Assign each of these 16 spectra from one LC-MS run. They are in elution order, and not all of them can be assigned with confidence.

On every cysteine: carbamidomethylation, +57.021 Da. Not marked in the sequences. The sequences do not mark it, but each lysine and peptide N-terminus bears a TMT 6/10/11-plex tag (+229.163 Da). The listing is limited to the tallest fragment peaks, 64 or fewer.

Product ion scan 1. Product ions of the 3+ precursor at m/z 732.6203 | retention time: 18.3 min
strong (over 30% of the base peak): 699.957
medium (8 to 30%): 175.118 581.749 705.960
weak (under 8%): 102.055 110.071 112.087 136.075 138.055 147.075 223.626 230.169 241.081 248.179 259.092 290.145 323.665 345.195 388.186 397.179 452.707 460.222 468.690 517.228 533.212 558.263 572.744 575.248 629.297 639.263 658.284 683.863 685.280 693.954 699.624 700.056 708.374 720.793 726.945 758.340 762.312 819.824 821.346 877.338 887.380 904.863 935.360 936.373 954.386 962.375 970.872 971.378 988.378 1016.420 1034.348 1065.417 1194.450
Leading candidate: DDDT(ph)YDEEEEAERDR
Est. probability: 99%
From protein: Glycogen [starch] synthase, liver isoform X1 (gys2, A0AC58J5J7) | Organism: Danio rerio
Annotated peaks: 102.055 (immonium E), 112.087 (immonium R-NH3), 136.075 (immonium Y), 175.118 (y1), 223.626 (y3^2), 230.169 (intact tag), 241.081 (internal EE-H2O), 259.092 (internal EE), 290.145 (y2), 323.665 (y5^2), 345.195 (b1), 388.186 (y6^2), 452.707 (y7^2), 460.222 (b2), 517.228 (y8^2), 558.263 (y4-NH3), 572.744 (y9-H2O^2), 575.248 (b3), 581.749 (y9^2), 629.297 (y5-NH3), 639.263 (y10^2), 658.284 (b4-H3PO4), 699.957 (precursor-H3PO4^3), 720.793 (y11^2), 726.945 (precursor-NH3^3), 758.340 (y6-NH3), 762.312 (y12-H3PO4^2), 819.824 (y13-H3PO4^2), 821.346 (b5-H3PO4), 877.338 (y14-H3PO4^2), 887.380 (y7-NH3), 904.863 (b13-H3PO4^2), 936.373 (b6-H3PO4), 962.375 (b14-H3PO4^2), 1016.420 (y8-NH3), 1034.348 (b6), 1065.417 (b7-H3PO4), 1194.450 (b8-H3PO4)

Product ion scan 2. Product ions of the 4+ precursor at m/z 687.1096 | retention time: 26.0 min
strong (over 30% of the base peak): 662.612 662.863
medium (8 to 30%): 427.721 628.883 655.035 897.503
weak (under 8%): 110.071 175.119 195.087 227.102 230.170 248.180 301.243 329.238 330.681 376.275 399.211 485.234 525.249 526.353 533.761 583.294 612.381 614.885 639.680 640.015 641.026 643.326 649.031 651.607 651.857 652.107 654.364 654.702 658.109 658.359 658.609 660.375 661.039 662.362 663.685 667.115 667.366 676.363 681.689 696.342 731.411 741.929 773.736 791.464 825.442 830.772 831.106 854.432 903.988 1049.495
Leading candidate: VTTEAPAKPEVPNGHPRYS(ph)R isolated at M+1
Est. probability: 75%
Annotated peaks: 110.071 (immonium H), 175.119 (y1), 230.170 (intact tag), 301.243 (a1), 329.238 (b1), 330.681 (y5-H3PO4^2), 399.211 (y6-H3PO4^2), 427.721 (y7-H3PO4^2), 526.353 (internal PAK), 628.883 (b8^2), 660.375 (b4), 662.362 (precursor-H3PO4^4), 662.612 (precursor-H3PO4^4 isotope), 662.863 (precursor-H3PO4^4 2nd isotope), 731.411 (b5), 741.929 (b10^2), 791.464 (b11^2), 854.432 (y7-H3PO4)

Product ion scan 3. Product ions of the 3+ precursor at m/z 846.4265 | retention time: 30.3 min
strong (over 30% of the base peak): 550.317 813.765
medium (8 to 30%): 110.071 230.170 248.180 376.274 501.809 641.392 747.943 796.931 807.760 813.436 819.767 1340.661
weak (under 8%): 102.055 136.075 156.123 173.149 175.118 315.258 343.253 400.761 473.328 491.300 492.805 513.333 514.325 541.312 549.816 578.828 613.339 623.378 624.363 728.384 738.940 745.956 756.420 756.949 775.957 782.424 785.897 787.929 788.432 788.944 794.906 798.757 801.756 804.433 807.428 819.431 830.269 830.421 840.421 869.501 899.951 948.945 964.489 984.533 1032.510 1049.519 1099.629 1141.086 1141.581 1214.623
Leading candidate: LSLTRPSN(deam)GS(ph)TEDIDQHK
Est. probability: 90%
From protein: Leucine-rich repeat and calponin homology domain-containing protein 1 isoform X1 (lrch1, A0A8M9QG10) | Organism: Danio rerio
Annotated peaks: 102.055 (immonium E), 110.071 (immonium H), 230.170 (intact tag), 315.258 (a1), 343.253 (b1), 376.274 (y1), 400.761 (b5^2), 492.805 (b7^2), 513.333 (y2), 541.312 (b8-H2O^2), 550.317 (b8^2), 578.828 (b9^2), 613.339 (b10-H3PO4^2), 623.378 (y3-H2O), 624.363 (y3-NH3), 641.392 (y3), 728.384 (b12-H3PO4^2), 756.420 (y4), 785.897 (b13-H3PO4^2), 813.765 (precursor-H3PO4^3), 840.421 (precursor-H2O^3), 869.501 (y5), 899.951 (b15-H3PO4^2), 948.945 (b15^2), 984.533 (y6), 1032.510 (b17-H3PO4^2), 1099.629 (b8), 1214.623 (y8), 1340.661 (y10-H3PO4)

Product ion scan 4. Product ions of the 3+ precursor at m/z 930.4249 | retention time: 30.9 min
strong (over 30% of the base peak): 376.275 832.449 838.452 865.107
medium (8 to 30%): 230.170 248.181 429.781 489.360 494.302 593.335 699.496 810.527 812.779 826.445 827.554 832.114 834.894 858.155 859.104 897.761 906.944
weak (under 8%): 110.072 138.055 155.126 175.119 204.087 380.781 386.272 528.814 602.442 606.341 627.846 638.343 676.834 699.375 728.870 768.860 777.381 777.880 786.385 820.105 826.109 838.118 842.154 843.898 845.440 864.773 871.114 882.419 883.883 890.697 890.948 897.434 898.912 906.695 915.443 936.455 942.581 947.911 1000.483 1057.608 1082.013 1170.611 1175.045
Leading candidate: RKDES(ph)ES(ph)S(ph)DDDQPLIK
Est. probability: 99%
From protein: Protein DEK isoform X2 (dek, A0AC58HHF3) | Organism: Danio rerio
Annotated peaks: 230.170 (intact tag), 376.275 (y1), 386.272 (b1), 429.781 (b3^2), 489.360 (y2), 494.302 (b4^2), 528.814 (b5-H3PO4^2), 593.335 (b6-H3PO4^2), 602.442 (y3), 676.834 (b7-H3PO4^2), 699.496 (y4), 810.527 (y5-NH3), 827.554 (y5), 897.761 (precursor-H3PO4^3), 942.581 (y6), 1057.608 (y7)

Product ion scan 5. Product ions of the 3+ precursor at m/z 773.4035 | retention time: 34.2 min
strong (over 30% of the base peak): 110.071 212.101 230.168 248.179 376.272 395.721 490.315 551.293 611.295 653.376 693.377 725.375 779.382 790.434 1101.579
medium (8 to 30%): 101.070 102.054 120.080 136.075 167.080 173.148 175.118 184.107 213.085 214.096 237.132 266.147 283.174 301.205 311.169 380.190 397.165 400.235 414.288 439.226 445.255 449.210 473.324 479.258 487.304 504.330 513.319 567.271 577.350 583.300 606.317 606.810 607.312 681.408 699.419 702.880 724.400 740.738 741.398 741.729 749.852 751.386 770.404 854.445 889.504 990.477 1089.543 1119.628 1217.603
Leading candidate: S(ph)TIPAPNVQPDVHYNK
Est. probability: 85%
Other contenders: ST(ph)IPAPNVQPDVHYNK [10%]
Positional isomers that this scan does not fully resolve.
Annotated peaks under the best match: 101.070 (immonium Q), 110.071 (immonium H), 136.075 (immonium Y), 184.107 (internal PN-CO), 212.101 (internal PN), 213.085 (internal PD), 230.168 (intact tag), 237.132 (internal VH), 266.147 (internal PAP), 311.169 (internal PNV), 376.272 (y1), 380.190 (internal PAPN), 395.721 (y4^2), 397.165 (b1), 400.235 (b2-H3PO4), 439.226 (internal PNVQ), 445.255 (y5^2), 449.210 (internal PDVH), 479.258 (internal PAPNV), 490.315 (y2), 513.319 (b3-H3PO4), 551.293 (y7^2), 583.300 (a3), 606.317 (y8-H2O^2), 606.810 (y8-NH3^2), 607.312 (internal PAPNVQ), 611.295 (b3), 653.376 (y3), 681.408 (b5-H3PO4), 740.738 (precursor-H3PO4^3), 751.386 (a5), 770.404 (y11^2), 779.382 (b5), 790.434 (y4), 854.445 (y13^2), 889.504 (y5), 990.477 (b7), 1089.543 (b8), 1101.579 (y7), 1119.628 (b9-H3PO4), 1217.603 (b9)

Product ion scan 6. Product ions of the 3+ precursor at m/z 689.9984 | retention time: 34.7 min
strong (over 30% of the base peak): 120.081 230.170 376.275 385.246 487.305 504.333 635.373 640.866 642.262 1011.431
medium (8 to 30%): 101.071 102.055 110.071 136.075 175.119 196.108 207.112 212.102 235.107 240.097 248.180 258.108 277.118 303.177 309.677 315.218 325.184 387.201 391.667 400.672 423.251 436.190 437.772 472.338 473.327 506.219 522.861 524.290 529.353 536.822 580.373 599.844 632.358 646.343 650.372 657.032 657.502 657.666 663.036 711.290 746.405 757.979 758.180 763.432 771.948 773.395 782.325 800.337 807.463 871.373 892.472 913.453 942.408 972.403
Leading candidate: TS(ph)SGSAAASFEQMQK
Est. probability: 55%
Other contenders: TSS(ph)GSAAASFEQMQK [35%]; T(ph)SSGSAAASFEQMQK [10%]
Positional isomers that this scan does not fully resolve.
Annotated peaks under the best match: 101.071 (immonium Q), 102.055 (immonium E), 120.081 (immonium F), 207.112 (internal SF-CO), 230.170 (intact tag), 235.107 (internal SF), 240.097 (internal EQ-H2O), 258.108 (internal EQ), 277.118 (internal FE), 309.677 (y3-NH3^2), 376.275 (y1), 487.305 (y2-NH3), 504.333 (y2), 635.373 (y3), 642.262 (b4), 711.290 (b5-H2O), 746.405 (y4-NH3), 763.432 (y4), 773.395 (b7-H3PO4), 782.325 (b6-H2O), 800.337 (b6), 871.373 (b7), 892.472 (y5), 942.408 (b8), 1011.431 (b9-H2O)

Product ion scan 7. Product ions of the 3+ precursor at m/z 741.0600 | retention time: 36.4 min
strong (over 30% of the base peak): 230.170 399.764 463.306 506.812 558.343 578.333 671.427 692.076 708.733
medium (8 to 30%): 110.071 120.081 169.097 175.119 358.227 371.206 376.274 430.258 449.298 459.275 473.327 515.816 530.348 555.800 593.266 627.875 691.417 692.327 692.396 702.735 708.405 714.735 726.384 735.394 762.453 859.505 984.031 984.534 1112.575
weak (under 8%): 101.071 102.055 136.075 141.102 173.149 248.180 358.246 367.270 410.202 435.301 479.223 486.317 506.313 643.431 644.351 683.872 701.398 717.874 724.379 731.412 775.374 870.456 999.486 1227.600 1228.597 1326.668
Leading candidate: GATVLPPS(ph)QSNPAIDSK isolated at M+1
Est. probability: 65%
Other contenders: GATVLPPSQS(ph)NPAIDSK isolated at M+1 [30%]
Positional isomers that this scan does not fully resolve.
From protein: Oxysterol-binding protein (osbp, A0AB32TLT7) | Organism: Danio rerio
Annotated peaks under the best match: 101.071 (immonium Q), 230.170 (intact tag), 358.227 (b2), 376.274 (y1), 430.258 (y6^2), 459.275 (b3), 463.306 (y2), 530.348 (a4), 558.343 (b4), 578.333 (y3), 643.431 (a5), 671.427 (b5), 691.417 (y4), 726.384 (y12-H3PO4^2), 762.453 (y5), 775.374 (y12^2), 859.505 (y6)

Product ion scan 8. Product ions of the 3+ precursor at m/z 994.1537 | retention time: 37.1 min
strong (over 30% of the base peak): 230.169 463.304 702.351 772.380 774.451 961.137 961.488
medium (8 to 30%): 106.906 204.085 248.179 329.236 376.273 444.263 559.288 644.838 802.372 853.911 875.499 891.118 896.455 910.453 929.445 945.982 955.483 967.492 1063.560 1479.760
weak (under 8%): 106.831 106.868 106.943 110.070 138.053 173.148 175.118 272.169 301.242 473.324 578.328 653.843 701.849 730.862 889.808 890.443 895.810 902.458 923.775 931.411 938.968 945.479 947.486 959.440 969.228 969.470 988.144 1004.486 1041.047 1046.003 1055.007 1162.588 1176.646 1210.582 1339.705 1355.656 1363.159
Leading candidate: VDDQDEKN(deam)GT(ph)YIGMTPVDKS
Est. probability: 90%
From protein: Lysosome membrane protein 2 isoform X1 (scarb2b, A0A2R8Q7M1) | Organism: Danio rerio
Annotated peaks: 230.169 (intact tag), 301.242 (a1), 329.236 (b1), 444.263 (b2), 463.304 (y2), 559.288 (b3), 578.328 (y3), 644.838 (b7^2), 702.351 (b8^2), 730.862 (b9^2), 772.380 (b10-H3PO4^2), 774.451 (y5), 802.372 (b5), 853.911 (b11-H3PO4^2), 875.499 (y6), 910.453 (b12-H3PO4^2), 931.411 (b6), 938.968 (b13-H3PO4^2), 959.440 (b12^2), 961.488 (precursor-H3PO4^3), 988.144 (precursor-H2O^3), 1004.486 (b14-H3PO4^2), 1041.047 (y15-H3PO4^2), 1055.007 (b15-H3PO4^2), 1063.560 (y8), 1162.588 (y17-H3PO4^2), 1176.646 (y9), 1210.582 (b18-H3PO4^2), 1339.705 (y10), 1479.760 (y12-H3PO4)

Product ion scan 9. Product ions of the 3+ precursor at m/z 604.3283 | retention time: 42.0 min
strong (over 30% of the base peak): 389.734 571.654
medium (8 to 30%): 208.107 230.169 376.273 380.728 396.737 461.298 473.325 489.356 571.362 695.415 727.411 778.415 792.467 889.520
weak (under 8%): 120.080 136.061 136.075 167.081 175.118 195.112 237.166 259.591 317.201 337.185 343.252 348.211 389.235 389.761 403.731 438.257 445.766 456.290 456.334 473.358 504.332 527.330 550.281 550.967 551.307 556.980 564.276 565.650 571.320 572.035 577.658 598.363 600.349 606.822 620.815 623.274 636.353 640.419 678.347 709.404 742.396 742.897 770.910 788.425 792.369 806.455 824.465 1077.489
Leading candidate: LLN(deam)S(ph)SPPPPAAPLAR
Est. probability: 90%
From protein: F-BAR domain only protein 2 (fcho2, Q502I9) | Organism: Danio rerio
Annotated peaks: 175.118 (y1), 230.169 (intact tag), 337.185 (internal PPAA), 343.252 (b1), 348.211 (y7^2), 396.737 (y8^2), 456.290 (y4), 456.334 (b2), 527.330 (y5), 571.362 (b3), 598.363 (y6), 695.415 (y7), 727.411 (b5-H3PO4), 792.467 (y8), 824.465 (b6-H3PO4), 889.520 (y9)

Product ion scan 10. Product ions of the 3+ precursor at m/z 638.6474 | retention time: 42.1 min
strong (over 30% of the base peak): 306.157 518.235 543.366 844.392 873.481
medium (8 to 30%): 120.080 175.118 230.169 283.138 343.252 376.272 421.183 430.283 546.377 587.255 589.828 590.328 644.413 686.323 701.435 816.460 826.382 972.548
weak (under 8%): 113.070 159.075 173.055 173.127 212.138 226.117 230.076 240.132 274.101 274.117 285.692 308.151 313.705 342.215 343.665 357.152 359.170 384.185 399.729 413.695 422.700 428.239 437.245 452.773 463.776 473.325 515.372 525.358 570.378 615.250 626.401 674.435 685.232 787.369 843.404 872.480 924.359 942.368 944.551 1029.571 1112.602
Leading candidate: LSLTGDGVGT(ph)VSPN(deam)MR
Est. probability: 90%
From protein: AKT1 substrate 1 (proline-rich) (akt1s1, E7EY34) | Organism: Danio rerio
Annotated peaks: 159.075 (internal TG), 173.055 (internal GD), 175.118 (y1), 230.076 (internal GDG), 230.169 (intact tag), 274.101 (internal TGD), 306.157 (y2), 343.252 (b1), 343.665 (y6-H2O^2), 421.183 (y3), 422.700 (y8-H3PO4^2), 430.283 (b2), 515.372 (a3), 518.235 (y4), 525.358 (b3-H2O), 543.366 (b3), 587.255 (y5-H2O), 626.401 (b4-H2O), 644.413 (b4), 686.323 (y6-H2O), 701.435 (b5), 787.369 (y7-H3PO4), 816.460 (b6), 844.392 (y8-H3PO4), 873.481 (b7), 924.359 (y8-H2O), 942.368 (y8), 944.551 (a8), 972.548 (b8), 1029.571 (b9), 1112.602 (b10-H3PO4)

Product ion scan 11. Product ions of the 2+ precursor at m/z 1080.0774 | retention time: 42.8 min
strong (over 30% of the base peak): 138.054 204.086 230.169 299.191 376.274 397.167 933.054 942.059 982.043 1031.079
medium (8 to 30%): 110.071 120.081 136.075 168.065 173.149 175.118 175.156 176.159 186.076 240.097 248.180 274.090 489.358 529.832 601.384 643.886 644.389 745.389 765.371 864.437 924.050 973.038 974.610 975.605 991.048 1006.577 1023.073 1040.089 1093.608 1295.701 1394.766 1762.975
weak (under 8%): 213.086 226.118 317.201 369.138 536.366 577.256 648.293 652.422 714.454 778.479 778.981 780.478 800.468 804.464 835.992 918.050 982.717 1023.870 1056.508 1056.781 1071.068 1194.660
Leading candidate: S(ph)PTAVVTTSPEQYIK
Est. probability: 99%
From protein: Eukaryotic translation initiation factor 4E family member 1c isoform X1 (eif4e1c, A0AC58H109) | Organism: Danio rerio
Annotated peaks: 136.075 (immonium Y), 230.169 (intact tag), 376.274 (y1), 397.167 (b1), 489.358 (y2), 577.256 (b3-H2O), 648.293 (b4-H2O), 652.422 (y3), 765.371 (b5), 780.478 (y4), 864.437 (b6), 1006.577 (y6), 1031.079 (precursor-H3PO4^2), 1071.068 (precursor-H2O^2), 1093.608 (y7), 1194.660 (y8), 1295.701 (y9), 1394.766 (y10), 1762.975 (y14)

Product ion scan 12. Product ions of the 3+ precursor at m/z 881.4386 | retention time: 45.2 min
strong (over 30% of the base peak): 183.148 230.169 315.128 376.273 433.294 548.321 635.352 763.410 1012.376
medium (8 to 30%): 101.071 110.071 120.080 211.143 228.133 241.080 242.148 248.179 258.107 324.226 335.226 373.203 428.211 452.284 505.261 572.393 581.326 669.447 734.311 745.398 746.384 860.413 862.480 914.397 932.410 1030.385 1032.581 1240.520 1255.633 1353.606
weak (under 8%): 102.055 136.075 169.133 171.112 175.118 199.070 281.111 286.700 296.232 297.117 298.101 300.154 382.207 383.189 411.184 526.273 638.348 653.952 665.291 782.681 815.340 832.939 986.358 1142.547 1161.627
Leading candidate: GSMCS(ph)PTPLIQEGLVQSN(deam)GK
Est. probability: 90%
From protein: Eukaryotic translation initiation factor 4 gamma, 3a (eif4g3a, A0A140LGN9) | Organism: Danio rerio
Annotated peaks: 101.071 (immonium Q), 102.055 (immonium E), 171.112 (internal GL), 183.148 (internal PL-CO), 211.143 (internal PL), 228.133 (internal VQ), 230.169 (intact tag), 242.148 (internal IQ), 258.107 (internal QE), 297.117 (internal QEG-H2O), 300.154 (internal EGL), 315.128 (internal QEG), 324.226 (internal PLI), 373.203 (y5-H2O^2), 376.273 (y1), 382.207 (y5^2), 428.211 (internal IQEG), 433.294 (y2), 452.284 (internal PLIQ), 505.261 (b3), 548.321 (y3), 581.326 (internal PLIQE), 635.352 (y4), 638.348 (internal PLIQEG), 665.291 (b4), 734.311 (b5-H3PO4), 745.398 (y5-H2O), 746.384 (y5-NH3), 763.410 (y5), 862.480 (y6), 932.410 (b7-H3PO4), 1012.376 (b7-H2O), 1030.385 (b7), 1032.581 (y8), 1142.547 (b9-H3PO4), 1161.627 (y9), 1240.520 (b9), 1255.633 (b10-H3PO4), 1353.606 (b10)

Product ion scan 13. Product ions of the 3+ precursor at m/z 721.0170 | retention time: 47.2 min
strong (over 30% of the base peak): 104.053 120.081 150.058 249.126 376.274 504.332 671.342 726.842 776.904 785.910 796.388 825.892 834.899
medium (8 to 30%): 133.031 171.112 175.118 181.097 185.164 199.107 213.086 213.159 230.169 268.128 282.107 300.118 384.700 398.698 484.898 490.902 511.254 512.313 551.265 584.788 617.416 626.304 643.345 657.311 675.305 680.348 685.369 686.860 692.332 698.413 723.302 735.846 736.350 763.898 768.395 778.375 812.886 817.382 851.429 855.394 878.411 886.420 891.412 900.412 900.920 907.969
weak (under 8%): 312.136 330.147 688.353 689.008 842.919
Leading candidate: RGS(ph)SVPQFTNSPTMIVM
Est. probability: 50%
Other contenders: RGSS(ph)VPQFTNSPTMIVM [45%]
Positional isomers that this scan does not fully resolve.
From protein: 6-phosphofructo-2-kinase/fructose-2, 6-bisphosphatase isoform X1 (si:dkey-96f10.1, A0A8M1RL50) | Organism: Danio rerio
Annotated peaks under the best match: 104.053 (immonium M), 120.081 (immonium F), 150.058 (y1), 171.112 (internal PT-CO), 181.097 (internal PT-H2O), 185.164 (internal IV-CO), 199.107 (internal PT), 213.159 (internal IV), 230.169 (intact tag), 249.126 (y2), 312.136 (internal PTM-H2O), 330.147 (internal PTM), 398.698 (b5^2), 511.254 (b7^2), 512.313 (b3-H3PO4), 584.788 (b8^2), 626.304 (b9-H2O^2), 643.345 (b10-H3PO4^2), 675.305 (internal PQFTNS), 686.860 (b11-H3PO4^2), 688.353 (precursor-H3PO4^3), 692.332 (b10^2), 698.413 (b5-H3PO4), 726.842 (b11-H2O^2), 735.846 (b11^2), 736.350 (b11^2 isotope), 768.395 (a5), 778.375 (y7), 785.910 (b13-H3PO4^2), 796.388 (b5), 825.892 (b13-H2O^2), 834.899 (b13^2), 851.429 (b14-H3PO4^2), 891.412 (b14-H2O^2), 900.412 (b14^2), 900.920 (b14^2 isotope), 907.969 (b15-H3PO4^2)

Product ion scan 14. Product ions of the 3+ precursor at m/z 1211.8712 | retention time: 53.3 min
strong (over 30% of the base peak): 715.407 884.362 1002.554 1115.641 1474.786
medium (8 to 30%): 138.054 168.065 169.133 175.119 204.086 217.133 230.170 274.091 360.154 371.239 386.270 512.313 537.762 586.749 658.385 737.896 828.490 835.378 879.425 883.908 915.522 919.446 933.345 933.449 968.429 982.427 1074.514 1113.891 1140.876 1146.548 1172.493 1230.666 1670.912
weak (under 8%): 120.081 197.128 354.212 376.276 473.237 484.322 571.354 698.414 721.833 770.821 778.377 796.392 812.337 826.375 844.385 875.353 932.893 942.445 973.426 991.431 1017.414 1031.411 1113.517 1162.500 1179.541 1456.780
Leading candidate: RGS(ph)SVTCDAGGGGS(ph)TGS(ph)PVPFDLSSIGSSLPVR
Est. probability: 45%
Other contenders: RGS(ph)SVTCDAGGGGS(ph)TGS(ph)PVPFDLSSLGSSLPVR [45%]
I/L variants: identical fragment masses.
Annotated peaks under the best match: 120.081 (immonium F), 169.133 (internal PV-CO), 175.119 (y1), 197.128 (internal PV), 230.170 (intact tag), 354.212 (y3-NH3), 360.154 (internal PFD), 371.239 (y3), 386.270 (b1), 473.237 (internal PFDL), 484.322 (y4), 512.313 (b3-H3PO4), 537.762 (b8-H3PO4^2), 571.354 (y5), 586.749 (b8^2), 658.385 (y6), 698.414 (b5-H3PO4), 715.407 (y7), 737.896 (y14^2), 770.821 (b14-H3PO4^2), 778.377 (b5-H2O), 796.392 (b5), 828.490 (y8), 879.425 (b6-H2O), 915.522 (y9), 1002.554 (y10), 1031.411 (b19-H3PO4^2), 1074.514 (b8-H3PO4), 1115.641 (y11), 1172.493 (b8), 1230.666 (y12), 1456.780 (y14-H2O), 1474.786 (y14), 1670.912 (y16)

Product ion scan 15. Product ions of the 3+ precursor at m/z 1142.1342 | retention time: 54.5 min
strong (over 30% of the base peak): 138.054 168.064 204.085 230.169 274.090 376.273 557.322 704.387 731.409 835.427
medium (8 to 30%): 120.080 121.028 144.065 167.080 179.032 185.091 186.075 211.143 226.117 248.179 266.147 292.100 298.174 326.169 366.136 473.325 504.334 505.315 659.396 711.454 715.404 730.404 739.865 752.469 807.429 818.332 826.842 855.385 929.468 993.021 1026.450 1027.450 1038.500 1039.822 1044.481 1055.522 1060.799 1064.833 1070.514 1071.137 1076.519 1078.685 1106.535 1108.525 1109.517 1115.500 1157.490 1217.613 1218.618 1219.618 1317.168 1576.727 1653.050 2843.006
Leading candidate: NNVFMPSSLCQS(ph)PTENS(ph)DS(ph)EPEEK
Est. probability: 55%
Other contenders: NNVFMPSSLCQS(ph)PT(ph)ENSDS(ph)EPEEK [30%]
Positional isomers that this scan does not fully resolve.
From protein: Ran-binding protein 3a isoform X1 (ranbp3a, A0AC58GPP8) | Organism: Danio rerio
Annotated peaks under the best match: 120.080 (immonium F), 230.169 (intact tag), 376.273 (y1), 505.315 (y2), 557.322 (b3), 704.387 (b4), 731.409 (y4), 807.429 (a5), 826.842 (y12-H3PO4^2), 835.427 (b5), 929.468 (y6-H3PO4), 1027.450 (y6), 1106.535 (b8), 1219.618 (b9), 1576.727 (b12-H3PO4)

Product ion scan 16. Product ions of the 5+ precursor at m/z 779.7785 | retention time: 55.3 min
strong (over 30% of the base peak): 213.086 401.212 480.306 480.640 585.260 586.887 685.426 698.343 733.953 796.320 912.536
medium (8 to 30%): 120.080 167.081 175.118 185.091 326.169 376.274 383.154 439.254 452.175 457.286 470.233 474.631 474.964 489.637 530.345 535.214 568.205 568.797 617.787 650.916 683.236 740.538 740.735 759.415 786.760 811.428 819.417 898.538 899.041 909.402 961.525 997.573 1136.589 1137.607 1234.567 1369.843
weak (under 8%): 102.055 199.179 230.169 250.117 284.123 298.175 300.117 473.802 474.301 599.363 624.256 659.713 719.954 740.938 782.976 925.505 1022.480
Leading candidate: VGPRPPLILQS(ph)PPPYTS(ph)PSDTAPDLLLDS(ph)PER
Est. probability: 45%
Other contenders: VGPRPPLILQS(ph)PPPYTSPS(ph)DTAPDLLLDS(ph)PER [25%]; VGPRPPLILQS(ph)PPPYTSPSDT(ph)APDLLLDS(ph)PER [10%]; VGPRPPLILQS(ph)PPPYT(ph)SPSDTAPDLLLDS(ph)PER [5%]
Positional isomers that this scan does not fully resolve.
From protein: Nipped-B-like protein B (nipblb, F1QBY1) | Organism: Danio rerio
Annotated peaks under the best match: 102.055 (immonium E), 167.081 (internal PS-H2O), 175.118 (y1), 185.091 (internal PS), 213.086 (internal PD), 230.169 (intact tag), 284.123 (internal APD), 300.117 (internal PSD), 326.169 (internal PDL), 401.212 (y3), 439.254 (internal PDLL), 470.233 (y4-H3PO4), 473.802 (b7^2), 474.301 (b7^2 isotope), 530.345 (b8^2), 568.205 (y4), 568.797 (y10-H3PO4^2), 585.260 (y5-H3PO4), 586.887 (b9^2), 617.787 (y10^2), 650.916 (b10^2), 683.236 (y5), 685.426 (b11-H3PO4^2), 698.343 (y6-H3PO4), 733.953 (b12-H3PO4^2), 796.320 (y6), 811.428 (y7-H3PO4), 909.402 (y7), 912.536 (b15-H3PO4^2), 961.525 (b15^2), 1022.480 (y8), 1136.589 (y10-H3PO4), 1234.567 (y10), 1369.843 (b11-H3PO4)

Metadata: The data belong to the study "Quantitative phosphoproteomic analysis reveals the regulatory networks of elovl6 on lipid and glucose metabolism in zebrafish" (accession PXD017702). The sample is from Danio rerio. The study asks how loss of the fatty acid elongase elovl6 rewires lipid and glucose metabolism in zebrafish liver. Livers of wild-type and elovl6 knockout fish (three fish pooled per sample, three samples per genotype) were analysed by transcriptomics, TMT proteomics and TMT phosphoproteomics. These runs are high-pH fractions of one TMT-labelled, phosphopeptide-enriched pool holding both genotypes. Sample conditions: material: liver; extract: IMAC phosphopeptide enrichment; tmt mix: wild type and elovl6 knockout livers. For digestion, trypsin was used. Data were collected with HCD fragmentation on Q Exactive Plus.